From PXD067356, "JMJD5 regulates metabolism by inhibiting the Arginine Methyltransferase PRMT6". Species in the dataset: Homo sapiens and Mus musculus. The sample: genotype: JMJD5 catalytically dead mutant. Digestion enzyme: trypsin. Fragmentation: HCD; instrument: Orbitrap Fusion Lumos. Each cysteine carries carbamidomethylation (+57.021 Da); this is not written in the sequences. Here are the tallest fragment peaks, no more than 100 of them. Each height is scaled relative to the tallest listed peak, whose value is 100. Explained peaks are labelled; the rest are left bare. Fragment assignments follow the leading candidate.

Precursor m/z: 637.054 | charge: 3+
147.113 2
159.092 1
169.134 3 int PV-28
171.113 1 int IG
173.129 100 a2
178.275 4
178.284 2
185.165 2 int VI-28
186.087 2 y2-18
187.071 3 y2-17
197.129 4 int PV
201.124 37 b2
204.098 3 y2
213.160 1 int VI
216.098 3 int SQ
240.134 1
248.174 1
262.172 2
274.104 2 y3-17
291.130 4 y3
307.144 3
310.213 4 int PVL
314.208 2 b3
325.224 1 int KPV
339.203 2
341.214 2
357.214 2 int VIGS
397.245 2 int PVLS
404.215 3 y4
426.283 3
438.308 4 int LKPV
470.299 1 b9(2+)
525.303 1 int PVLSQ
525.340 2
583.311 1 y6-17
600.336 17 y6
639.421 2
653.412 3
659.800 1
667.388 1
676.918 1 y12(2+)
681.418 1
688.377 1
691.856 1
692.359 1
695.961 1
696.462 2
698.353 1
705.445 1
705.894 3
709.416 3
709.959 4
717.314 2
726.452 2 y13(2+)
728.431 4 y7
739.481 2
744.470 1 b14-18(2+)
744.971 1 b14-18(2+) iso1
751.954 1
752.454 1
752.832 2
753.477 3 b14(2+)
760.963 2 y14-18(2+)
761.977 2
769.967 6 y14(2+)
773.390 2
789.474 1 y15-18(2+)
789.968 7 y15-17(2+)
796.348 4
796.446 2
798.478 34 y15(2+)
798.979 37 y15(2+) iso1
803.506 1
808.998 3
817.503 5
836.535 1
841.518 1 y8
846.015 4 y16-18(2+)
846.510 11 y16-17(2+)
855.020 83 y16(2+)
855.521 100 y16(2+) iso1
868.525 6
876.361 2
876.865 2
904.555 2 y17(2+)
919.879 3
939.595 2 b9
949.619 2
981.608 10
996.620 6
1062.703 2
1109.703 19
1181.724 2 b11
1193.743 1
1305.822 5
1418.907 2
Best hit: TVIGSVLLRELKPVLSQG, 99%
Mods: none | Chemical formula: C86H153N23O25 | Theoretical neutral mass: 1908.1408 Da | Bonds covered: 13 of 17 | Neutral mass: 1908.140 Da | Residues the ladder does not order: L7-R9, P13-V14, Q17-G18